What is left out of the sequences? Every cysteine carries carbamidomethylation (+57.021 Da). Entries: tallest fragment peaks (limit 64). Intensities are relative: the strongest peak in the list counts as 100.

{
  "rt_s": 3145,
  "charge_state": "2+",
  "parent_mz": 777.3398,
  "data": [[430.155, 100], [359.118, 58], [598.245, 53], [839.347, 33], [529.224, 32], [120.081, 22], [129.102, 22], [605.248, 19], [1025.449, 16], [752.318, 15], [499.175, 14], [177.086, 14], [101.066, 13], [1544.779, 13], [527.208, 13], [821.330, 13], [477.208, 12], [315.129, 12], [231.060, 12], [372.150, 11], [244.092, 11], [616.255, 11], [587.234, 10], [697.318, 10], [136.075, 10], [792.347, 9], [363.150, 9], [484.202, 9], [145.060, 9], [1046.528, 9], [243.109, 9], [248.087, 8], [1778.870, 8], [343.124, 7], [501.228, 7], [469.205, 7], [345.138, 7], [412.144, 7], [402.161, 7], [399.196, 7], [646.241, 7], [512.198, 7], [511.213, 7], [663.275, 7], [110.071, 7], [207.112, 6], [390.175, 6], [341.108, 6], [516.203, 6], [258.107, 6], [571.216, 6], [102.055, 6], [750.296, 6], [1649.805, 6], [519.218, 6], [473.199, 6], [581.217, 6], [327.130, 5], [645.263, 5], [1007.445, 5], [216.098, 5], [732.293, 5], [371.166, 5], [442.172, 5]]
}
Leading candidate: DDQAVSVSFGGQEGSA, 99%
Formula: C63H96N18O28 | Calculated mass: 1552.6641 Da | Intensity explained: 68% | Bonds covered: 10 of 15 | Protein's organism: Mus musculus | Neutral mass: 1552.665 Da
Assigned peaks:
immonium E: 102.055
immonium F: 120.081
int. GS: 145.060
y2: 177.086
y3-H2O: 216.098
b2: 231.060
int. GGQ: 243.109
int. DQ: 244.092
int. QE: 258.107
int. DQA: 315.129
b3-H2O: 341.108
y4-H2O: 345.138
b3: 359.118
y4: 363.150
int. GGQE: 372.150
int. FGGQ: 390.175
a4: 402.161
b4-H2O: 412.144
b4: 430.155
y5-H2O: 473.199
a5: 501.228
b5-H2O: 511.213
b5-NH3: 512.198
b5: 529.224
y7-H2O: 587.234
b6-H2O: 598.245
y7: 605.248
b6: 616.255
b7-H2O: 697.318
y8: 752.318
y9: 839.347
y11-H2O: 1007.445
y11: 1025.449

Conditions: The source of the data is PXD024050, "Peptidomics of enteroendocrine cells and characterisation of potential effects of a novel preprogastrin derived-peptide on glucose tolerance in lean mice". This one is from Mus musculus. Peptides analyzed as is, no protease digest. Tandem mass spectra were obtained on Q Exactive.